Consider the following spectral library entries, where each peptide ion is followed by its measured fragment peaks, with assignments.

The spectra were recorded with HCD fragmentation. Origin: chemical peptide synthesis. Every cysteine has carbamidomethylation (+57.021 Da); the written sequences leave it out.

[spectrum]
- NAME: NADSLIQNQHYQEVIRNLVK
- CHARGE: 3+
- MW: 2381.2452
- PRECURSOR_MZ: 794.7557
peak_mz	RA	annotation
147.113	79	y1
158.093	168	a2
186.087	352	b2
301.114	95	b3
388.145	115	b4
483.221	87	b5-H2O
484.210	47	b5-NH3
501.226	130	b5
614.319	95	b6
631.374	45	y10²⁺
673.838	57
681.388	48
694.727	77
699.907	57	y11²⁺
733.062	228	y18³⁺
756.743	138	y19³⁺
760.071	125
763.931	44	y12²⁺
767.657	69
768.383	42
780.104	51
783.085	47
783.407	154
785.430	102
785.913	196
786.410	234
788.758	396	precursor-H2O³⁺
789.084	1000	precursor-NH3³⁺
820.950	199	y13²⁺
876.477	58	y14-NH3²⁺
884.976	487	y14²⁺
941.521	545	y15²⁺
972.493	55
998.059	205	y16²⁺
1041.578	383	y17²⁺
1069.066	48
1099.092	567	y18²⁺
1103.550	70
1118.581	119	b19²⁺
1139.628	54
P(correct): 99%

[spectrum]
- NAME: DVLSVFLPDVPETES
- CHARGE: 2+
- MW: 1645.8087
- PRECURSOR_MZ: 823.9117
peak_mz	RA	annotation
120.081	49	immonium F
187.108	90	a2
215.103	160	b2
217.082	114	y2-H2O
227.103	89	int. PE
231.097	123	int. ET
310.139	56	int. PET-H2O
312.156	94	int. PDV
328.149	85	int. PET
328.187	118	b3
336.140	116	y3
383.192	66
397.207	310	b4-H2O
415.218	105	b4
439.183	87
447.260	55	int. LSVF
457.192	163	int. PETE
475.258	57
496.277	358	b5-H2O
514.285	90	b5
530.260	65
538.250	106	int. PDVPE
544.222	105	y5-H2O
544.286	74
562.234	1000	y5
572.310	50
621.286	58
639.294	76	int. PDVPET
643.346	262	b6-H2O
657.363	51
661.362	248
675.373	50
750.329	76
756.430	142	b7-H2O
768.339	168
774.439	154	b7
855.373	107	y8-H2O
873.383	790	y8
986.464	111	y9
1085.583	58	b10
P(correct): 99%